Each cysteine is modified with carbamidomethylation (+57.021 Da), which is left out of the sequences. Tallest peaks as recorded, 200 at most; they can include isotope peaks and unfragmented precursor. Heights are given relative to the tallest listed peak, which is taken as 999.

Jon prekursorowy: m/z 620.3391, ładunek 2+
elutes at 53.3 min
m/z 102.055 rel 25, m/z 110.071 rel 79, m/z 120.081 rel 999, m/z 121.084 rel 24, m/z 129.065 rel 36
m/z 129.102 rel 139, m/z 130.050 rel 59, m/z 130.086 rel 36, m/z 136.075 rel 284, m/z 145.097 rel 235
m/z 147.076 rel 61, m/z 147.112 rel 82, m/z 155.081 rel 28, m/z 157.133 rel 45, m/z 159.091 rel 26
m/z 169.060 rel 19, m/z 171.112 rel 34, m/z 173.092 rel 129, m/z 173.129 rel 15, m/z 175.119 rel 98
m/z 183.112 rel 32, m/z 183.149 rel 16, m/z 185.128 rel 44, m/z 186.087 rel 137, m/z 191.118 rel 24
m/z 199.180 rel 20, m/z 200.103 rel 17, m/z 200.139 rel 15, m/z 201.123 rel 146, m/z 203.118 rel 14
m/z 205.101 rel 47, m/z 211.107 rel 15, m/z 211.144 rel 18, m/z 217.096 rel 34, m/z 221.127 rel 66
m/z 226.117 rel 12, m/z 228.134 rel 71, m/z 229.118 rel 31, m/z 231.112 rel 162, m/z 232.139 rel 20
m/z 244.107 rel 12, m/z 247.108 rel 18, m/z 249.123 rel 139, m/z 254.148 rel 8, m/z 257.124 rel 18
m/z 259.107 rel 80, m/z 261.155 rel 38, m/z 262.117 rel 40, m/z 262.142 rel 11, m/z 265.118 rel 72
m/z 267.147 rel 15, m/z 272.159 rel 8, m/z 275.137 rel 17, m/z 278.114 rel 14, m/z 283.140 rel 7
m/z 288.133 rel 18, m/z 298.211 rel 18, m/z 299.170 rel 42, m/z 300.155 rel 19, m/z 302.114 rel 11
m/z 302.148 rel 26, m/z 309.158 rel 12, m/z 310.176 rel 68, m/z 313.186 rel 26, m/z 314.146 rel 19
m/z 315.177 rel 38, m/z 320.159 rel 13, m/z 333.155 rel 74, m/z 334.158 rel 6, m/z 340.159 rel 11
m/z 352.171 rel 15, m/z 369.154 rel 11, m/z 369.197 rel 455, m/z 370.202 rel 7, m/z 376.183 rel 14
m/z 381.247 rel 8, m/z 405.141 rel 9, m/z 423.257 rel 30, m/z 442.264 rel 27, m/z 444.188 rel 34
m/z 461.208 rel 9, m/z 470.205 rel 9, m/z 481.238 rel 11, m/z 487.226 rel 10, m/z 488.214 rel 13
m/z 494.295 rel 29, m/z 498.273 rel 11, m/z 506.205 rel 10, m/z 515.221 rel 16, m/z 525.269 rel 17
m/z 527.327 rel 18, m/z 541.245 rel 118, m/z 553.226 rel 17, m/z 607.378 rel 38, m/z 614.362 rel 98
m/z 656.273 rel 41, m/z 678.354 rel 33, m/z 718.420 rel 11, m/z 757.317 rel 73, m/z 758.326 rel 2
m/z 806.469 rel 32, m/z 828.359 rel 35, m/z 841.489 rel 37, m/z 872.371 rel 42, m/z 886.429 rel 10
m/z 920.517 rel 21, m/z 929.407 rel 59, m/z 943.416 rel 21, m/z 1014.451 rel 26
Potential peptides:
1. TAFNAQLALYK, near certain, 99%
PTMs: none; Precursor error: -1.8 ppm; Matched intensity: 41%; Backbone bonds with an ion: 8 of 10; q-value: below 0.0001; Source protein: DNA topoisomerase 1 (topA, A0AA87NPK7); Location: 213-223; Measured neutral mass: 1238.664 Da
Assigned peaks: y1 (147.112) | y2 (310.176) | y3 (423.257) | y4 (494.295) | y5 (607.378) | y7 (806.469) | y8 (920.517) | b2 (173.092) | b3 (320.159) | y1-H2O (129.102) | y1-NH3 (130.086) | y6-NH3 (718.420) | b2-H2O (155.081) | b3-H2O (302.148) | b5-H2O (487.226) | b5-NH3 (488.214) | a2 (145.097) | internal LAL (298.211) | internal AQL (313.186) | internal NAQ (314.146) | internal AFN (333.155) | imm. F (120.081) | imm. Y (136.075) | imm. F iso1 (121.084) | internal AFN iso1 (334.158)

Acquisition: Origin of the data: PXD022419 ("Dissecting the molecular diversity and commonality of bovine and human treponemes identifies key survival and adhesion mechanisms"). Conditions of this sample: material: cell pellet. Digested with trypsin. Instrument of acquisition: Q Exactive.